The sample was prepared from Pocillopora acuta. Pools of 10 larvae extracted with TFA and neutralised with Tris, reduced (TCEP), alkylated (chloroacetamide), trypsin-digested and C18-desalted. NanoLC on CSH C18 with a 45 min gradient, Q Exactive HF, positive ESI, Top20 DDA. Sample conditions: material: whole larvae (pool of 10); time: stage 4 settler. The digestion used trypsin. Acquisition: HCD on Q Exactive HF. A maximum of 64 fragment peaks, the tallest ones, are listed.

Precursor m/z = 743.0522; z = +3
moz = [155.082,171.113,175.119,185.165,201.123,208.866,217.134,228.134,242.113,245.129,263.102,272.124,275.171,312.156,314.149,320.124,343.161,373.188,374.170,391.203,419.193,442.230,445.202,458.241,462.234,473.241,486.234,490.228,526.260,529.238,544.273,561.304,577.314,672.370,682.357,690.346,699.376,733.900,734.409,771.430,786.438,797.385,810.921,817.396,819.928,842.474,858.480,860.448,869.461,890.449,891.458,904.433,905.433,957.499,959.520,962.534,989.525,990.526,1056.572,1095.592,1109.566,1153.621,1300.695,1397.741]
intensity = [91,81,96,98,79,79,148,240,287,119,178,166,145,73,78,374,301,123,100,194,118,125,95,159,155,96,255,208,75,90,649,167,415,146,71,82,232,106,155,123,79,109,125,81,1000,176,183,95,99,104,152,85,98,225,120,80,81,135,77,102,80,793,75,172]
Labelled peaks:
| m/z | ion |
|---|---|
| 275.17 | y3 |
| 544.27 | y6 |
| 672.37 | y7 |
| 842.47 | y9 |
| 957.50 | y10 |
| 1056.57 | y11 |
| 1153.62 | y12 |
| 577.31 | y12^2 |
| 1300.70 | y13 |
| 1397.74 | y14 |
| 699.38 | y14^2 |
| 819.93 | y17^2 |
| 869.46 | y18^2 |
| 263.10 | b2 |
| 320.12 | b3 |
| 419.19 | b4 |
| 490.23 | b5 |
| 526.26 | y6-H2O |
| 810.92 | y17-H2O^2 |
| 462.23 | a5 |
| 155.08 | internal PG |
| 171.11 | internal VA |
| 217.13 | internal PF-CO |
| 228.13 | internal GVA |
| 242.11 | internal PGS |
| 245.13 | internal PF |
| 272.12 | internal DGV |
| 312.16 | internal PVD |
| 343.16 | internal DGVA |
| 486.23 | internal PGSPF |
Candidate: FDGVAVPGSPFPVDVAKPGDAGK (0.99)
Mods: none
Calculated mass: 2226.1321 Da
Precursor error: +1.2 ppm
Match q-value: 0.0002
Observed mass: 2226.135 Da
Order not fixed by the main ion series: F1-D2, P7-S9, V15-A16, P18-D20, A21-K23